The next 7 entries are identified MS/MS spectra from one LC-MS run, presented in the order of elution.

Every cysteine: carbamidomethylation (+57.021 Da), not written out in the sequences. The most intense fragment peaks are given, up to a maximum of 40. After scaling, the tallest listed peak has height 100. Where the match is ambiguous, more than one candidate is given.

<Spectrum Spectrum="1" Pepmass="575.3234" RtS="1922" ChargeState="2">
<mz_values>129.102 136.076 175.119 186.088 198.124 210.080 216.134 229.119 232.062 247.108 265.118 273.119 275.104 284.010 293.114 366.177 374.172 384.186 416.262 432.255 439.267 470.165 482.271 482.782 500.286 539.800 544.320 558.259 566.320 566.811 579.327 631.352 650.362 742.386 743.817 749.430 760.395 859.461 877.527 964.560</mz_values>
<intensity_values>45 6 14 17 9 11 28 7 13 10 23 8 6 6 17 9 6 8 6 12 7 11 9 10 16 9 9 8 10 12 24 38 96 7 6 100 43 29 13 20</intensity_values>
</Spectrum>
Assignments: y1 +R = 175.12, y4 +SAV = 432.26, y5 +F = 579.33, y6 +A = 650.36, y7 +V = 749.43, y8 +K = 877.53, y8++ = 439.27, y9 +S = 964.56, y9++ = 482.78, y10++ +N = 539.80, b2 +AN = 186.09, b3 +S = 273.12, b5 +KV = 500.29, b4-NH3 = 384.19, b5-H2O = 482.27, parent-H2O++ = 566.32, parent-NH3++ = 566.81, internal SK-H2O = 198.12, internal SK = 216.13
Top hit: ANSKVAFSAVR
Match confidence: very strong
Neutral mass: 1148.632 Da

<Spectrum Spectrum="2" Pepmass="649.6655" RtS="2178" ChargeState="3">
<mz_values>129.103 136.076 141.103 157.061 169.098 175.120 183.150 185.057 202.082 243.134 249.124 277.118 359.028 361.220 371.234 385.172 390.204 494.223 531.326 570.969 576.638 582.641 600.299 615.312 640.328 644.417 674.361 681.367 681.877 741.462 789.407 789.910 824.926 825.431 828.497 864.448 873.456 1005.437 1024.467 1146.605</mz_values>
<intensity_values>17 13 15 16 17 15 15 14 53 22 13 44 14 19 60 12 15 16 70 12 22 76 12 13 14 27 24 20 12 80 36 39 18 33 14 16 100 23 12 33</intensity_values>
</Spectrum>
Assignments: y1 +R = 175.12, y3 +SV = 361.22, y5 +GI = 531.33, y6 +L = 644.42, y7 +P = 741.46, y7++ = 371.23, y8 +S = 828.50, y12 = 1146.61, y14++ +SK = 681.37, y16++ +TD = 789.41, y17++ +A = 824.93, y18++ +P = 873.46, y18+++ = 582.64, b2 +SN = 202.08, y18-H2O++ = 864.45, b2-NH3 = 185.06, internal PA-CO = 141.10, internal PA = 169.10, internal PATD = 385.17, internal PATDSK = 600.30, y16++ M+1 = 789.91, y17++ M+1 = 825.43
Top hit: SNPATDSKGSSSSPLGISVR
Match confidence: very strong
Neutral mass: 1945.975 Da

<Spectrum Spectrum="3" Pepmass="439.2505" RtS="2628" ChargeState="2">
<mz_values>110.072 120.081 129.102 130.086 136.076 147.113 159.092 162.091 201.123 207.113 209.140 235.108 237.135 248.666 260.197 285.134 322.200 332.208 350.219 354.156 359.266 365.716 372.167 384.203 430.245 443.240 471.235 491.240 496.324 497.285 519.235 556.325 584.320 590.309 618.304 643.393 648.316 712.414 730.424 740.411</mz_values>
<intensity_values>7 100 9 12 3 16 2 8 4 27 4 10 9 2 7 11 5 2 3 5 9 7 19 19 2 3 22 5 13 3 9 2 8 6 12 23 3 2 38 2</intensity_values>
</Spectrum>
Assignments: y1 +K = 147.11, y2 +I = 260.20, y3 +V = 359.27, y4 +H = 496.32, y4++ = 248.67, y5 +F = 643.39, y5++ = 322.20, y6 +S = 730.42, y6++ = 365.72, b2 +FS = 235.11, b4 +FH = 519.24, b5 +V = 618.30, y1-H2O = 129.10, y1-NH3 = 130.09, y6-H2O = 712.41, a2 = 207.11, a4 = 491.24, a5 = 590.31, parent-H2O++ = 430.25, internal HV-CO = 209.14, internal HV = 237.14, internal FH = 285.13, internal HVI = 350.22, internal SFH-H2O = 354.16, internal SFH = 372.17, internal FHV = 384.20, internal SFHV = 471.24, internal FHVI = 497.29, immonium H = 110.07, immonium F = 120.08
Top hit: FSFHVIK
Match confidence: very strong
Neutral mass: 876.486 Da

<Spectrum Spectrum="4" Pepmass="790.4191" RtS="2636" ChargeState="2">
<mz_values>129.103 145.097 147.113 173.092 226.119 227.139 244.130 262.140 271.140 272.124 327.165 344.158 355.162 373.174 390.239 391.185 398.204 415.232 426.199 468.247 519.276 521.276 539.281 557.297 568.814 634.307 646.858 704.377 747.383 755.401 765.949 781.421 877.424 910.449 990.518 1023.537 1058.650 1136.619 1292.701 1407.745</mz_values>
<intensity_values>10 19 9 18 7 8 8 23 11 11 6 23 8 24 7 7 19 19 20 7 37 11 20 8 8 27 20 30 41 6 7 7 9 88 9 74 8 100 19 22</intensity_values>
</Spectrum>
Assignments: y1 +K = 147.11, y2 +D = 262.14, y3 +E = 391.19, y4 +K = 519.28, y5 +D = 634.31, y6 +L = 747.38, y7 +Y = 910.45, y8 +L = 1023.54, y9 +L = 1136.62, y9++ = 568.81, y11 +GV = 1292.70, y11++ = 646.86, y12 +N[+0.9840] = 1407.75, y12++ = 704.38, b2 +AT = 173.09, b6 = 557.30, y1-H2O = 129.10, y2-H2O = 244.13, y3-H2O = 373.17, b5-H2O = 426.20, b6-H2O = 539.28, a2 = 145.10, parent-H2O++ = 781.42, internal N[+0.9840]GV = 272.12, internal LLY = 390.24
Top hit: ATN[+0.9840]GVLLYLDKEDK
Match confidence: strong
Neutral mass: 1578.824 Da

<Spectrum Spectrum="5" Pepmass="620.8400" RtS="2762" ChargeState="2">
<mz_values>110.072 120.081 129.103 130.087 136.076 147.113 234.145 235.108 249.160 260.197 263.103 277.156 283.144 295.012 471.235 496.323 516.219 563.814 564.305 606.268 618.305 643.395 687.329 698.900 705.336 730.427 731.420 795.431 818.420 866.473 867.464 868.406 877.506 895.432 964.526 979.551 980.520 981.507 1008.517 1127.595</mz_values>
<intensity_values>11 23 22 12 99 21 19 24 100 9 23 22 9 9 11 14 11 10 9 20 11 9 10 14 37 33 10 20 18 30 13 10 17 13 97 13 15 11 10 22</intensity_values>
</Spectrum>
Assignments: y1 +K = 147.11, y2 +I = 260.20, y4 +HV = 496.32, y5 +F = 643.40, y6 +S = 730.43, y7 +F = 877.51, y8 +S = 964.53, y9 +Y = 1127.60, y9++ = 564.31, b2 +IY = 277.16, y1-H2O = 129.10, y1-NH3 = 130.09, a2 = 249.16, internal SF = 235.11, internal SFHV = 471.24, immonium H = 110.07, immonium F = 120.08, immonium Y = 136.08
Top hit: IYSFSFHVIK
Match confidence: very strong
Neutral mass: 1239.665 Da

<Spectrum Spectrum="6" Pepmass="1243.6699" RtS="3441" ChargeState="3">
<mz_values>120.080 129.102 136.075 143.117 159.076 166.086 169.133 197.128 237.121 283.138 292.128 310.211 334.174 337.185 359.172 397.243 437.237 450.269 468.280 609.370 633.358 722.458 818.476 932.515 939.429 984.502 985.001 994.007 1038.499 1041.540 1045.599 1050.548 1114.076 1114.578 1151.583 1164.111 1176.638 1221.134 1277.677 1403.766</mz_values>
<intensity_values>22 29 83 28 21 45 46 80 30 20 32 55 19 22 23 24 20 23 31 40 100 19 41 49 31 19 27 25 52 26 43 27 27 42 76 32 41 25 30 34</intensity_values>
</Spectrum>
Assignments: y1 +F = 166.09, y2 +A = 237.12, y4 +IS = 437.24, y6 +PV = 633.36, y8 +GK = 818.48, y9 +N = 932.52, y10 +L = 1045.60, y11 +M = 1176.64, y13 +NL = 1403.77, b3 +GIY = 334.17, b8 = 939.43, b9 +V = 1038.50, b10 +I = 1151.58, b19++ = 1114.08, b17-H2O++ = 984.50, b18-NH3++ = 1041.54, a2 = 143.12, internal SA = 159.08, internal PV-CO = 169.13, internal PV = 197.13, internal YQ = 292.13, internal PVI = 310.21, internal NLM = 359.17, internal PVIS = 397.24, internal PVISA = 468.28, immonium F = 120.08, immonium Y = 136.08, b17-H2O++ M+1 = 985.00, b19++ M+1 = 1114.58
Top hit: GIYSFSFHVIKVYQSQTIQVNLMLNGKPVISAF
Match confidence: strong
Neutral mass: 3727.988 Da

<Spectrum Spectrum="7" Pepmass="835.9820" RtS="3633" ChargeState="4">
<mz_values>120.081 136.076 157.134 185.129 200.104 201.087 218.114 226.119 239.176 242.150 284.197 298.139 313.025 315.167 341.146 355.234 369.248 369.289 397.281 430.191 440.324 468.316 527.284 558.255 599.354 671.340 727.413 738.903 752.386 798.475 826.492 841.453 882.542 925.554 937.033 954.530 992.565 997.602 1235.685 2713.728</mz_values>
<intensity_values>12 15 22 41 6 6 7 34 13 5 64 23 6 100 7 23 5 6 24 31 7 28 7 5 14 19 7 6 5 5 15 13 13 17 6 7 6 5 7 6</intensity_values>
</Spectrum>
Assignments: y2 +QA = 218.11, y3 +P = 315.17, y4 +D = 430.19, y5 +Q = 558.26, y6 +L = 671.34, y8 +GL = 841.45, y9 +L = 954.53, b2 +AL = 185.13, b3 +V = 284.20, b4 +I = 397.28, b5 +A = 468.32, b9 = 882.54, y2-H2O = 200.10, y2-NH3 = 201.09, y3-NH3 = 298.14, a2 = 157.13, a4 = 369.29, a5 = 440.32, internal PQ = 226.12, internal LQ = 242.15, internal QDP = 341.15, internal LLQ = 355.23, internal PLFGIA = 599.35, immonium F = 120.08, immonium Y = 136.08
Top hit: ALVIAPLFGIAQVVYFLGIAESLLGLLQDPQA isolated at M+1
Match confidence: strong
Neutral mass: 3339.899 Da (M+1 peak)

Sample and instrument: The biological material was derived from Homo sapiens. The spectra were recorded with HCD fragmentation.